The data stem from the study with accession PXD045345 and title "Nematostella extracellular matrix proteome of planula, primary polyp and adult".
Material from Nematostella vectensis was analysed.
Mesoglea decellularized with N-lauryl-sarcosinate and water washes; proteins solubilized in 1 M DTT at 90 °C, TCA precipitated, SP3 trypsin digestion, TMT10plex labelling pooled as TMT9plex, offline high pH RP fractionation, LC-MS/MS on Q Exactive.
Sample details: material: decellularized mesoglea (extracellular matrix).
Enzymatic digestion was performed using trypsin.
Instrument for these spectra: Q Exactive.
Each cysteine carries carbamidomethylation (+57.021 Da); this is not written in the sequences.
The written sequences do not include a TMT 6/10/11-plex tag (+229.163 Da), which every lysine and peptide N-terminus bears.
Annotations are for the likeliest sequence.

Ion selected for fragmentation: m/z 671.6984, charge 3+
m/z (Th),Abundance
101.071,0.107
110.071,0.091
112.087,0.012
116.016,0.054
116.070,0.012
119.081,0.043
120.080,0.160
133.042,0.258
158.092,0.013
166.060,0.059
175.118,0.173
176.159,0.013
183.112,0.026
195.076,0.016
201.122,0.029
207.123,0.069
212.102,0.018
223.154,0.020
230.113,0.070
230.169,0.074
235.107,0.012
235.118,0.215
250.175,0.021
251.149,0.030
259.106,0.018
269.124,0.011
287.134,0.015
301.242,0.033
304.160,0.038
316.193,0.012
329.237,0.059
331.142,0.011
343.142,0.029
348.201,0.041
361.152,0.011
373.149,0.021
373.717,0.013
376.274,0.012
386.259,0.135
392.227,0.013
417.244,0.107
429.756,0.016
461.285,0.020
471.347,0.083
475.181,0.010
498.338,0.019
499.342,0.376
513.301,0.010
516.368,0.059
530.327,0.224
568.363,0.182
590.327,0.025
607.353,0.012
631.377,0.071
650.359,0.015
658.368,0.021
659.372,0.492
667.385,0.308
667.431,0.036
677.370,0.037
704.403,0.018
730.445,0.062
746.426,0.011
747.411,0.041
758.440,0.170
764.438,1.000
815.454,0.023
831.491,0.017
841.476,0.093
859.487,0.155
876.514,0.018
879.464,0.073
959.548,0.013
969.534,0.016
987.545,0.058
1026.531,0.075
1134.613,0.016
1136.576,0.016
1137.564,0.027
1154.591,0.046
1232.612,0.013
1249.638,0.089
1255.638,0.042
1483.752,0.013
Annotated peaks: 101.071 is imm. Q, 110.071 is imm. H, 112.087 is imm. R-NH3, 120.080 is imm. F, 133.042 is imm. C(cam), 158.092 is y1-NH3, 175.118 is y1, 183.112 is internal VT-H2O, 201.122 is internal VT, 207.123 is internal PH-CO, 212.102 is internal TQ-H2O, 223.154 is internal HL-CO, 230.113 is internal TQ, 230.169 is whole tag, 235.118 is internal PH, 251.149 is internal HL, 287.134 is y2-NH3, 301.242 is a1, 304.160 is y2, 329.237 is b1, 331.142 is internal GIC, 343.142 is internal CVT-H2O, 348.201 is internal PHL, 361.152 is internal CVT, 373.717 is y6-H2O^2, 386.259 is b2, 417.244 is y3, 461.285 is internal PHLL, 471.347 is a3, 499.342 is b3, 513.301 is y4-NH3, 530.327 is y4, 590.327 is internal PHLLE, 631.377 is a4, 650.359 is y5-NH3, 659.372 is b4, 667.385 is y5, 730.445 is a5, 746.426 is y6-H2O, 747.411 is y6-NH3, 758.440 is b5, 764.438 is y6, 831.491 is a6, 841.476 is b6-H2O, 859.487 is b6, 879.464 is y7, 959.548 is a7, 969.534 is b7-H2O, 987.545 is b7, 1026.531 is y8, 1134.613 is b8, 1136.576 is y9-H2O, 1137.564 is y9-NH3, 1154.591 is y9, 1232.612 is b9-NH3, 1249.638 is b9, 1255.638 is y10, 1483.752 is b11
Shortlist:
#1 VGICVTQFDPHLLER, very high, 99%
Formula: C87[13C]4H146N23[15N]O25S
Explained intensity: 88%
Bonds covered: 14 of 14
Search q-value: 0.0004
Source protein: Selenocysteine-specific elongation factor (NEMVEDRAFT_v1g165791, A7S2Z6)
Species: Nematostella vectensis
Residues the ladder does not order: none